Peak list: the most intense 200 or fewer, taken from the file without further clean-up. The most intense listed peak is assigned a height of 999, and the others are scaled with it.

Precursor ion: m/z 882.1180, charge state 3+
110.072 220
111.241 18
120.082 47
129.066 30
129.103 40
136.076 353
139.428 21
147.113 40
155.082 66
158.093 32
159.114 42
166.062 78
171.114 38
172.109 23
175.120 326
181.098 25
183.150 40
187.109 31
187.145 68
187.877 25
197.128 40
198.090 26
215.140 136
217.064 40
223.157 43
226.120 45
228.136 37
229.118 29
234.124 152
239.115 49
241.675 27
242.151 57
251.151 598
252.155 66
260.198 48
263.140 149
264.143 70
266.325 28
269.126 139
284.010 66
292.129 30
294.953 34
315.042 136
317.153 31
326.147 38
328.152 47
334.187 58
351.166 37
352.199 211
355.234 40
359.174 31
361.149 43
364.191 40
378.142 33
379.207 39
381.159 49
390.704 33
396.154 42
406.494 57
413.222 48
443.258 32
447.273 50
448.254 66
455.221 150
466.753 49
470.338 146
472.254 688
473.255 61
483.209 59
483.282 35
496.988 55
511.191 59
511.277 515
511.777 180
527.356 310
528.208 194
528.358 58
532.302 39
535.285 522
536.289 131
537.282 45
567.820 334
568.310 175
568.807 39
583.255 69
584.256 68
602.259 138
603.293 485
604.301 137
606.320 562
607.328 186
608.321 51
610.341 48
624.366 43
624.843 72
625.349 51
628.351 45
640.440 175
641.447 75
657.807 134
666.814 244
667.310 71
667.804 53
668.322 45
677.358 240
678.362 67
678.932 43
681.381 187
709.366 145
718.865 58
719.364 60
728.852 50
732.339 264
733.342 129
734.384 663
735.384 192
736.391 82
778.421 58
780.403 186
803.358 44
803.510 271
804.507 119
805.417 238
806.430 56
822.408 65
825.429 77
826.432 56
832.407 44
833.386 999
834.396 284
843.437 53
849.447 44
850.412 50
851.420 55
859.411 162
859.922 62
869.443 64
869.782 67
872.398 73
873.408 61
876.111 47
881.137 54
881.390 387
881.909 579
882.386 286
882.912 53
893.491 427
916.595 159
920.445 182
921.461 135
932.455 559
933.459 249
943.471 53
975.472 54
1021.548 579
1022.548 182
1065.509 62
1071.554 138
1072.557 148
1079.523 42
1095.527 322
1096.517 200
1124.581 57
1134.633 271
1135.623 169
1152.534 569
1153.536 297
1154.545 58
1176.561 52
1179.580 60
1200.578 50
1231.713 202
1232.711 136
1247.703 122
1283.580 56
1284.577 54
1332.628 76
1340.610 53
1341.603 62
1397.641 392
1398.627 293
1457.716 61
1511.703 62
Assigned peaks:
  175.12 y1
  472.25 y4
  603.29 y5
  732.34 y6
  833.39 y7
  932.46 y8
  1095.53 y9
  1152.53 y10
  1283.58 y11
  1340.61 y12
  709.37 b7
  780.40 b8
  390.70 b8(2+)
  893.49 b9
  1021.55 b10
  511.28 b10(2+)
  1134.63 b11
  567.82 b11(2+)
  624.37 b12(2+)
  681.38 b14(2+)
  158.09 y1-NH3
  155.08 b2-H2O
  226.12 b3-H2O
  876.11 parent-H2O(3+)
  171.11 LG internal
  228.14 LGG internal
  242.15 IQ internal
  263.14 YV internal
  355.23 IQI internal
  359.17 LGGM internal
  364.19 YVT internal
  110.07 imm(H)
  136.08 imm(Y)
  473.26 y4 iso1
  511.78 b10(2+) iso1
  604.30 y5 iso1
  733.34 y6 iso1
  834.40 y7 iso1
  933.46 y8 iso1
  1022.55 b10 iso1
  1153.54 y10 iso1
  1154.55 y10 iso2
  1284.58 y11 iso1
  1341.60 y12 iso1
Peptide: ATAISHQAIQILGGMGYVTEMPAER (secure, 99%)
Modified residues: none; Mass error: +6.5 ppm; Protein match: Short-chain specific acyl-CoA dehydrogenase, mitochondrial (ACADS, P16219); Position in protein: 356-380

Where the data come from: The sample is from Homo sapiens. Note that fragmentation was by HCD.